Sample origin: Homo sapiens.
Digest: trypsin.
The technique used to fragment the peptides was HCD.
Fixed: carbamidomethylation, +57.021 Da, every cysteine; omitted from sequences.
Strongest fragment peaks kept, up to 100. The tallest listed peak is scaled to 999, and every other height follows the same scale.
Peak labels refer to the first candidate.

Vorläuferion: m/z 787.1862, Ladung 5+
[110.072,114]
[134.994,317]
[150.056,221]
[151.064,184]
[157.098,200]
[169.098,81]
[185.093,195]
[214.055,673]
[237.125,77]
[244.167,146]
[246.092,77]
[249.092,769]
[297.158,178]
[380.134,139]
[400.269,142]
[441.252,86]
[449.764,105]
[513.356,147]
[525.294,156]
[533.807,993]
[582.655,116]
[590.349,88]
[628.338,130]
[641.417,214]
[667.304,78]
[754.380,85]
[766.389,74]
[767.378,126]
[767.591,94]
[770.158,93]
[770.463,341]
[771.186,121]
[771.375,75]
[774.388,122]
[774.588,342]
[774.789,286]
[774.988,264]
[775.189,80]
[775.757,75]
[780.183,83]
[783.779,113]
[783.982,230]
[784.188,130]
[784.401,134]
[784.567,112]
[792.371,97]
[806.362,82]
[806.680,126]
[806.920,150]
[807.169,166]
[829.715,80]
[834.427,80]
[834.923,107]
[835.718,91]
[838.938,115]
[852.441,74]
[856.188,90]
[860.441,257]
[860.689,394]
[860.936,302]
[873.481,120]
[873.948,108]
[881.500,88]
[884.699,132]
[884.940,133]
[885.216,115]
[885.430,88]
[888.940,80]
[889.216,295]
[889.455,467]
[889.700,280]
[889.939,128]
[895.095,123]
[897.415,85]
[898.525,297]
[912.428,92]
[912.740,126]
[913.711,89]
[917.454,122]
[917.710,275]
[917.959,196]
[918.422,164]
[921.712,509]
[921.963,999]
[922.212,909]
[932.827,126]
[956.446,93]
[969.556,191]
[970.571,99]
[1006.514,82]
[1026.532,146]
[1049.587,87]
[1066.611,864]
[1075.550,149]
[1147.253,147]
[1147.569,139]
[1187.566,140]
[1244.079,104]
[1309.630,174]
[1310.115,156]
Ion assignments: y2 +PK 244.167, y3 +R 400.269, y4 +L 513.356, y5 +Q 641.417, y6 +E 770.463, y7 +Q 898.525, y7++ 449.764, y8 +A 969.556, y9 +P 1066.611, y9++ 533.807, y10++ +L 590.349, y15++ 873.481, y15+++ 582.655, y16+++ +H 628.338, y17++ +E 1006.514, y20+++ +TLV 775.757, b2 +TM[Oxidation] 249.092, b3 +M 380.134, b24+++ 918.422, y7-NH3 881.500, y7-NH3++ 441.252, y9-NH3 1049.587, y9-NH3++ 525.294, b2-CH4SO 185.093, parent-CH4SO^5 774.388, parent-NH3^5 783.779, internal-PAQ 297.158, imm. H 110.072, parent-CH4SO^5 13C 774.588, parent-CH4SO^5 13C2 774.789, parent-CH4SO^5 13C3 774.988, parent-NH3^5 13C 783.982, parent-NH3^5 13C2 784.188
Proposed sequence: TM[Oxidation]MNSQFSGHLQNDTLVEHHEQTALPAQEQLRPK - fairly confident, 85%; else TMM[Oxidation]NSQFSGHLQNDTLVEHHEQTALPAQEQLRPK - doubtful, 5%
The peaks do not settle the modification site.
PTMs: oxidation on M2 | Monoisotopic mass: 3930.8741 Da | Explained intensity: 38% | Bonds covered: 15 of 33 | From protein: Nuclear receptor subfamily 1 group D member 2 (NR1D2, Q14995) | Residues: 197-230 | Protein's organism: Homo sapiens